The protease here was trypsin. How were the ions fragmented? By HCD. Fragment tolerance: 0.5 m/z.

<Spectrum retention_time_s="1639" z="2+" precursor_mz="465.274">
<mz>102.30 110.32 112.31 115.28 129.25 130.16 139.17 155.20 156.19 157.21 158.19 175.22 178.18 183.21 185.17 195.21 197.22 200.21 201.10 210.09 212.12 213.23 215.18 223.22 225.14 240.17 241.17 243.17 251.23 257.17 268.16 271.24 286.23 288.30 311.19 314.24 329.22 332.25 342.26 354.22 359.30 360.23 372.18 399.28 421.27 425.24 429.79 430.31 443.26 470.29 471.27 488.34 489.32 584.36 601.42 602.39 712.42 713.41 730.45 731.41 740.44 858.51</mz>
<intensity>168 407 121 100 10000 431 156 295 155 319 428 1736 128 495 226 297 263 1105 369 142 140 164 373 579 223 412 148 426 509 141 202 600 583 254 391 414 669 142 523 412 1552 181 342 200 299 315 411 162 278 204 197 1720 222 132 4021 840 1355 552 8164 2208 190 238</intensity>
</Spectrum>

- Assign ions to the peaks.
  y1: 175.22
y2: 288.30
y3: 359.30
y4: 488.34
y5: 601.42
y6: 730.45
y7: 858.51
y7 2+: 429.79
b2: 200.21
b3: 329.22
y1-H2O: 157.21
y1-NH3: 158.19
y2-NH3: 271.24
y3-NH3: 342.26
y4-H2O: 470.29
y6-H2O: 712.42
b2-NH3: 183.21
b3-H2O: 311.19
b4-NH3: 425.24
y3 M+1: 360.23
y4 M+1: 489.32
y5 M+1: 602.39
y6 M+1: 731.41

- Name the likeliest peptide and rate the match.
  {"AKELEALR": "near certain, 99%"}

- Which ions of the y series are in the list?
  y1, y2, y3, y4, y5, y6 and y7.

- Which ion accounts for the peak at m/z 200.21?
  Ion b2 is the peak at m/z 200.21: the first 2 residues (AK), charge 1+.

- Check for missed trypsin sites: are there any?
  1, namely after K2.

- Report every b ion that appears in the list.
  b2 and b3.